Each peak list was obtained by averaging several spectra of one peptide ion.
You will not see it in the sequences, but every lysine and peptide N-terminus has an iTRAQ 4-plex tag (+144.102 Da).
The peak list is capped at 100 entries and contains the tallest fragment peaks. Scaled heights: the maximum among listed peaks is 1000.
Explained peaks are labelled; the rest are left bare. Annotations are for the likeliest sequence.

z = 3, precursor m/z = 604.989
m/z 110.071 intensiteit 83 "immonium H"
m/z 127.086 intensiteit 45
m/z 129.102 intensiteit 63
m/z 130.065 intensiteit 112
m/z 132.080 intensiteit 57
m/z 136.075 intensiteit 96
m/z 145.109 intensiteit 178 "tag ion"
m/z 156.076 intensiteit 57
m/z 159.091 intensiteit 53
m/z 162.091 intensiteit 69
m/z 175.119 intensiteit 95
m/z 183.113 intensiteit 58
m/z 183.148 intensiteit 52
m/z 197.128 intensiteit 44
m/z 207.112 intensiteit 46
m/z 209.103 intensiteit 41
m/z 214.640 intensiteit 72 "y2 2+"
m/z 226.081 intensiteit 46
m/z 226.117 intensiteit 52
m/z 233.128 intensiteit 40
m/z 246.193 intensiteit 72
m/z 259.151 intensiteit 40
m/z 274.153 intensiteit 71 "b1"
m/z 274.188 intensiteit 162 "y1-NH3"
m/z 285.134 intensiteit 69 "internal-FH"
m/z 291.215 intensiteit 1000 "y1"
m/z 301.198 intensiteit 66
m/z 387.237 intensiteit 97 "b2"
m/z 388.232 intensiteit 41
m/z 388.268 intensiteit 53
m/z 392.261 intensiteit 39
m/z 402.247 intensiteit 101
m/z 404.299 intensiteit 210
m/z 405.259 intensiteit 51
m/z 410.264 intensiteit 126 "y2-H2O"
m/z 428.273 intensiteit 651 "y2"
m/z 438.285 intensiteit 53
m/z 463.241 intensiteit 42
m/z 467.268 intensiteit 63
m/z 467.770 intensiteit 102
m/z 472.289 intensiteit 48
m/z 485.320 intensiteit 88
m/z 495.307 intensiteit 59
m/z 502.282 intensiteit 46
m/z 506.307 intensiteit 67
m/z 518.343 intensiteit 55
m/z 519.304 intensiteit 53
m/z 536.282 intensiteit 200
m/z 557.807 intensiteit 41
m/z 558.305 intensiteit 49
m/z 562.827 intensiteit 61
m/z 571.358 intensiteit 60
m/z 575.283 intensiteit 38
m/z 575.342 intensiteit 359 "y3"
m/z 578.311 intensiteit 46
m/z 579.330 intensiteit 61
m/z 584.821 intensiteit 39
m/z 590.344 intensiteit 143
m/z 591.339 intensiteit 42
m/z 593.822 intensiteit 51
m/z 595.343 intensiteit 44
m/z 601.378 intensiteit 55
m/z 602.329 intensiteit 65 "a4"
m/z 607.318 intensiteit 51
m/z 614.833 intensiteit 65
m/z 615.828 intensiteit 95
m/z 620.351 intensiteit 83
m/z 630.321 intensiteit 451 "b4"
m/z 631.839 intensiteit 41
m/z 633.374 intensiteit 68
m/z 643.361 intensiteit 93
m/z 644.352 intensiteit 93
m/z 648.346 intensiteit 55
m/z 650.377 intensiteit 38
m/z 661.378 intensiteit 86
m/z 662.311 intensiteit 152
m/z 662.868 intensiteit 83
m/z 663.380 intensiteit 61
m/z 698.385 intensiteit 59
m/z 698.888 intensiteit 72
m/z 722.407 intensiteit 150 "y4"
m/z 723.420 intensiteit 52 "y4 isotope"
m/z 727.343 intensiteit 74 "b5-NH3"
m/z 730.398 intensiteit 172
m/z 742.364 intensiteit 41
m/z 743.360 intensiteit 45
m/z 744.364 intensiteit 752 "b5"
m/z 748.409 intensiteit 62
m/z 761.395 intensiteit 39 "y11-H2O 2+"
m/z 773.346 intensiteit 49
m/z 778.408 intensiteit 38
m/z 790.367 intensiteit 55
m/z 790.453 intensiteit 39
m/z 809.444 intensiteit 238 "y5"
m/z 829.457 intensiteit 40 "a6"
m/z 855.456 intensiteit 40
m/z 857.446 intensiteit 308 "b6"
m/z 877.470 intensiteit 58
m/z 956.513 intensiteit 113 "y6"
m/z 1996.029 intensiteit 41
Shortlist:
1. ELNENIFSFFHK, confident, 99%
Intensity explained: 50% | Backbone bonds with an ion: 10 of 11 | Residues whose order the peaks leave open: N3-E4

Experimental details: The specimen is from Plasmodium falciparum. Fragmented by HCD.